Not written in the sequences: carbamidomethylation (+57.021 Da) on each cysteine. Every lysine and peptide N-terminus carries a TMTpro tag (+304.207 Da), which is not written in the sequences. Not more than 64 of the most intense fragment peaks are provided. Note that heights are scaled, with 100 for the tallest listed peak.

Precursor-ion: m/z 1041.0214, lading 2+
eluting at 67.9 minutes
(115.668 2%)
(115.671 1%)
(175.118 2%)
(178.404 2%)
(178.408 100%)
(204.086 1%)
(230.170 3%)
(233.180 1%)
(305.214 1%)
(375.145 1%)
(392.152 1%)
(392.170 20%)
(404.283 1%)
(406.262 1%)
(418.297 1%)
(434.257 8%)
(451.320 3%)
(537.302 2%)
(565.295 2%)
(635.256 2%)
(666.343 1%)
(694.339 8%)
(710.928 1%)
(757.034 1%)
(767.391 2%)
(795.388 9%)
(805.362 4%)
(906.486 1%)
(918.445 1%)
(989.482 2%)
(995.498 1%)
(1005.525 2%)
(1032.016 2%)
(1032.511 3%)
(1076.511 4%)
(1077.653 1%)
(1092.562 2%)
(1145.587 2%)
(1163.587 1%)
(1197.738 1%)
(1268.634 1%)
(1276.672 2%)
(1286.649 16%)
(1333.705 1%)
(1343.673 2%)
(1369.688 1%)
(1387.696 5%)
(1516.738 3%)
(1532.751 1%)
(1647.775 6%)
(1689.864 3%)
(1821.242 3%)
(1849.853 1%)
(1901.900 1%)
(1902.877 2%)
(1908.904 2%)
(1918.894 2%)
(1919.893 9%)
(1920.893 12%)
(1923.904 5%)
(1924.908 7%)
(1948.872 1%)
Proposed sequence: EMETPLSALGIQDGCR [0.99]
Chemical formula: C80[13C]7H146N22[15N]2O30S2 | Precursor error: +1.4 ppm | Share of listed intensity explained: 41% | Protein's organism: Homo sapiens | Neutral mass: 2080.028 Da | Stretches of unproven order: P5-L6, Q12-D13, G14-C15
Marked peaks:
(115.668 2%) [unassigned]
(115.671 1%) [unassigned]
(175.118 2%) [y1]
(178.404 2%) [unassigned]
(178.408 100%) [unassigned]
(204.086 1%) [unassigned]
(230.170 3%) [unassigned]
(233.180 1%) [unassigned]
(305.214 1%) [intact tag]
(375.145 1%) [y3-NH3]
(392.152 1%) [unassigned]
(392.170 20%) [y3]
(404.283 1%) [unassigned]
(406.262 1%) [a1]
(418.297 1%) [unassigned]
(434.257 8%) [b1]
(451.320 3%) [unassigned]
(537.302 2%) [a2]
(565.295 2%) [b2]
(635.256 2%) [y5]
(666.343 1%) [a3]
(694.339 8%) [b3]
(710.928 1%) [unassigned]
(757.034 1%) [unassigned]
(767.391 2%) [a4]
(795.388 9%) [b4]
(805.362 4%) [y7]
(906.486 1%) [unassigned]
(918.445 1%) [y8]
(989.482 2%) [y9]
(995.498 1%) [unassigned]
(1005.525 2%) [b6]
(1032.016 2%) [prec-H2O 2+]
(1032.511 3%) [prec-NH3 2+]
(1076.511 4%) [y10]
(1077.653 1%) [unassigned]
(1092.562 2%) [b7]
(1145.587 2%) [b8-H2O]
(1163.587 1%) [b8]
(1197.738 1%) [unassigned]
(1268.634 1%) [y12-H2O]
(1276.672 2%) [b9]
(1286.649 16%) [y12]
(1333.705 1%) [b10]
(1343.673 2%) [unassigned]
(1369.688 1%) [y13-H2O]
(1387.696 5%) [y13]
(1516.738 3%) [y14]
(1532.751 1%) [unassigned]
(1647.775 6%) [y15]
(1689.864 3%) [b13]
(1821.242 3%) [unassigned]
(1849.853 1%) [unassigned]
(1901.900 1%) [unassigned]
(1902.877 2%) [unassigned]
(1908.904 2%) [unassigned]
(1918.894 2%) [unassigned]
(1919.893 9%) [unassigned]
(1920.893 12%) [unassigned]
(1923.904 5%) [unassigned]
(1924.908 7%) [unassigned]
(1948.872 1%) [unassigned]

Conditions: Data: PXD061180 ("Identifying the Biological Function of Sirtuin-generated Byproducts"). Organism of origin: Homo sapiens. Sample conditions: strain: HCT116; material: cell lysate; extract: soluble fraction after 48-58 °C heat gradient; multiplexed treatments: water control, O-acetyl-ADP-ribose, ADP-ribose, nicotinamide, NAD, AMP (1 mM each). Protease for the digest: trypsin. Instrument and fragmentation method: Orbitrap Fusion Lumos, HCD.